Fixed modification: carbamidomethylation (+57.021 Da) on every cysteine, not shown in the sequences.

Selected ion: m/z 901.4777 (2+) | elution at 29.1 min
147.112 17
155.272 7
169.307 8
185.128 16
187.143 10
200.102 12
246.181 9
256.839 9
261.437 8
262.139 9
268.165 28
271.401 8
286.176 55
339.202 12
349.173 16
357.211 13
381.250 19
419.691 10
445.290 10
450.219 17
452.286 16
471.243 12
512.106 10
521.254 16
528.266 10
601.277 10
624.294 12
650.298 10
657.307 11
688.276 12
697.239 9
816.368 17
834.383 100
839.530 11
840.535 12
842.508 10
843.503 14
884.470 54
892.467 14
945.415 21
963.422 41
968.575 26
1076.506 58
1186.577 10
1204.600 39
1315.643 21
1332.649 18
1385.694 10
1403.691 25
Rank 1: LATIAQKIEPSEATSDK, near certain, 99%
PTMs: none
Formula: C77H132N20O29
Calculated mass: 1800.9469 Da
Precursor error: -3.4 ppm
Matched intensity: 71%
Source protein: Periplasmic chaperone PpiD (Fjoh_1415, A5FK18)
Neutral mass: 1800.941 Da
Peak assignments: 147.112 is y1 +K; 262.139 is y2 +D; 349.173 is y3 +S; 450.219 is y4 +T; 521.254 is y5 +A; 650.298 is y6 +E; 834.383 is y8 +PS; 963.422 is y9 +E; 1076.506 is y10 +I; 1204.600 is y11 +K; 1332.649 is y12 +Q; 1403.691 is y13 +A; 185.128 is b2 +LA; 286.176 is b3 +T; 839.530 is b8; 968.575 is b9 +E; 816.368 is y8-H2O; 945.415 is y9-H2O; 1315.643 is y12-NH3; 1385.694 is y13-H2O; 268.165 is b3-H2O; 381.250 is b4-H2O; 452.286 is b5-H2O; 892.467 is p-H2O^2; 200.102 is AQ internal; 357.211 is ATIA internal; 840.535 is b8 isotope

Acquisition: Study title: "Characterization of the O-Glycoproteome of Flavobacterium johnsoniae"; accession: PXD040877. Sample: Flavobacterium johnsoniae UW101. Experimental condition: strain: UW101; extract: SDS-PAGE gel bands, trypsin digest. The protease here was trypsin. MS used: Orbitrap Fusion Lumos.